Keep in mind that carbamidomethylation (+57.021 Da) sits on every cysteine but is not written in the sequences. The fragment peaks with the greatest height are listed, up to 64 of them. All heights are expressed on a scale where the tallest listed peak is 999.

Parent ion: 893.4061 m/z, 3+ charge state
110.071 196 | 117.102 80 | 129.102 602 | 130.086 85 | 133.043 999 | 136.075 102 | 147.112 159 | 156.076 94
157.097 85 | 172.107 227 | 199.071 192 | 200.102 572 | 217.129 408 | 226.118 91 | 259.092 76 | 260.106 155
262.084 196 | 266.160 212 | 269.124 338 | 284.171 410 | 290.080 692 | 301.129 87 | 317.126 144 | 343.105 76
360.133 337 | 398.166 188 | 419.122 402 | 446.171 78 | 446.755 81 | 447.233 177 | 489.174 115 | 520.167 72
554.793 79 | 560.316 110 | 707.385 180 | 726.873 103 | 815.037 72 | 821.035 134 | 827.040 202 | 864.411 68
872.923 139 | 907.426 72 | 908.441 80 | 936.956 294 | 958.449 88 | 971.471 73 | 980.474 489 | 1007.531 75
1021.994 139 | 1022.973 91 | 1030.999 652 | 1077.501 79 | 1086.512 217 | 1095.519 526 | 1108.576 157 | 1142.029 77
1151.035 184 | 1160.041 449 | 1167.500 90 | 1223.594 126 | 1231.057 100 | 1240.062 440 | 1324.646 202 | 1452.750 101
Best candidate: [Carbamyl]-GVCEETSGAYEKTDTDGKFLYHK, near certain, 99%
PTMs: carbamylation on the N-terminus
Formula: C115H172N30O42S
Calculated mass: 2677.1966 Da
Share of listed intensity explained: 82%
From protein: Protein AMBP (AMBP, P02760)
Location: 89-111
Species: Homo sapiens
Observed mass: 2677.196 Da
Order not shown by the fragments: G1-V2, Y10-E11, G17-K18
Fragment assignments: imm(H) (110.071), y1-H2O (129.102), y1-NH3 (130.086), imm(C(cam)) (133.043), imm(Y) (136.075), y1 (147.112), a2 (172.107), b2 (200.102), internal-EE (259.092), internal-VC (260.106), internal-CE-CO (262.084), y2-H2O (266.160), y2 (284.171), internal-CE (290.080), internal-YH (301.129), b3 (360.133), internal-CEE (419.122), y7++ (446.755), y3 (447.233), b4 (489.174), internal-CEET (520.167), y9++ (554.793), y4 (560.316), y5 (707.385), y12++ (726.873), y21+++ (827.040), y14-NH3++ (864.411), y14++ (872.923), y15++ (908.441), y16++ (936.956), y17-H2O++ (971.471), y17++ (980.474), y8 (1007.531), y18-H2O++ (1021.994), y18++ (1030.999), y19-H2O++ (1086.512), y19++ (1095.519), y9 (1108.576), y20-H2O++ (1151.035), y20++ (1160.041), y10 (1223.594), y21-H2O++ (1231.057), y21++ (1240.062), y11 (1324.646), y12 (1452.750)

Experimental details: The sample was taken from Homo sapiens. Sample conditions: material: urine; clinical group: healthy; extract: protein fraction (ultrafiltration retentate, digested); fraction: fraction 6; method: LC-MS/MS, Q Exactive. Fragmentation by HCD.